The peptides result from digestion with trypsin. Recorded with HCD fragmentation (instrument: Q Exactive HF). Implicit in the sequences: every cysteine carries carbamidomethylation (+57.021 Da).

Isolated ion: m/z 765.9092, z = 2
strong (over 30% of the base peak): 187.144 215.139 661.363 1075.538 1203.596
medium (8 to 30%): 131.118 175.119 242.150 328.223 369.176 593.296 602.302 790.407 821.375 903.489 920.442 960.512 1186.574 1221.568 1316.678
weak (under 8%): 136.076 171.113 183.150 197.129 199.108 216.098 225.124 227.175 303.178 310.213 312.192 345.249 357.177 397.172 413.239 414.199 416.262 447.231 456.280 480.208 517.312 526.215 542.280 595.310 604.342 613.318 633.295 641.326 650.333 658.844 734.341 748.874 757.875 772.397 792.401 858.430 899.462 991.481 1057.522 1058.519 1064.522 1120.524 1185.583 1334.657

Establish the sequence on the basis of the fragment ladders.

Converting the precursor at m/z 765.9092 (2+) to neutral mass gives 1529.804 Da.

Starting from water plus a proton (19.018), the y series reads from the C-terminus:
y1 175.119: +156.101 = R
y2 303.178: +128.059 = Q
y3 416.262: +113.084 = L/I
y4 517.312: +101.050 = T
y5 604.342: +87.030 = S
y6 661.363: +57.021 = G
y7 790.407: +129.044 = E
y8 903.489: +113.082 = L/I
y9 960.512: +57.023 = G
y10 1075.538: +115.026 = maybe D
y11 1203.596: +128.058 = Q
y12 1316.678: +113.082 = L/I
Intact peptide (MH+) less the final y ion: 214.13 = a gap that may be L/I + T (this step gives no order)

b ions: N-terminus first, starting mass one proton (1.007):
b2 215.139: +214.132 = a gap that may be L/I + T (this step gives no order)
b3 328.223: +113.084 = L/I
b4 456.280: +128.057 = Q

The steps fix {214.132}LQ{115.026}GLEGSTLQR, where a mass stands for residues that they leave open. Each L may be isoleucine.

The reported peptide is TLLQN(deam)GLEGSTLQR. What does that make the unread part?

- TL: calculated 214.132, observed 214.132
- N(deam): calculated 115.027, observed 115.026
The whole peptide comes to 1529.805 Da, against 1529.804 measured.

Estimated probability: 0.99
Fragment annotation: GL internal 171.113 | y1 175.119 | a2 187.144 | b2-H2O 197.129 | b2 215.139 | LL internal 227.175 | LQ internal 242.150 | y2 303.178 | b3-H2O 310.213 | b3 328.223 | LQN(deam) internal 357.177 | LQN(deam)G internal 414.199 | y3 416.262 | b4 456.280 | y4 517.312 | y11-H2O++ 593.296 | y11++ 602.302 | y5 604.342 | y12-NH3++ 650.333 | y12++ 658.844 | y6 661.363 | y7-H2O 772.397 | y7 790.407 | y8 903.489 | y9 960.512 | y10-H2O 1057.522 | y10-NH3 1058.519 | y10 1075.538 | y11-H2O 1185.583 | y11-NH3 1186.574 | y11 1203.596 | y12 1316.678